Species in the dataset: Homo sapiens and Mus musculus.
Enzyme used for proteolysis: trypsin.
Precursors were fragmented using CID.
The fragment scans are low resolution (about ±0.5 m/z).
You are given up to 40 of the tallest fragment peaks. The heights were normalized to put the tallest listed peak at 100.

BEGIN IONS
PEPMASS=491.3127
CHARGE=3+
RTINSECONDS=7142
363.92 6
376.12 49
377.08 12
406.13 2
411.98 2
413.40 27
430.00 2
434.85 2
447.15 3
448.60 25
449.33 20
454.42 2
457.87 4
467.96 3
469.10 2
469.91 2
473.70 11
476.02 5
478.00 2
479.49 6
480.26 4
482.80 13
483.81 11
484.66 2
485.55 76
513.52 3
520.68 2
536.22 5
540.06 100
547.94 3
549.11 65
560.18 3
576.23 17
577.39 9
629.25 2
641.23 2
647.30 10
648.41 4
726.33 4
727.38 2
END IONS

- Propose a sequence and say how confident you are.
  (tmt)-SIPQAVASLK(tmt)
Assignment confidence: 98%
Competing matches: none found

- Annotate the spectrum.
  540.06: b9-H2O++
485.55: p-H2O+++
549.11: b9++
376.12: y1+
413.40: b6++
448.60: b7++
576.23: y3+
377.08: y1+ 13C
473.70: y7++
647.30: y4+
648.41: y4+ 13C
726.33: b5+
727.38: b5+ 13C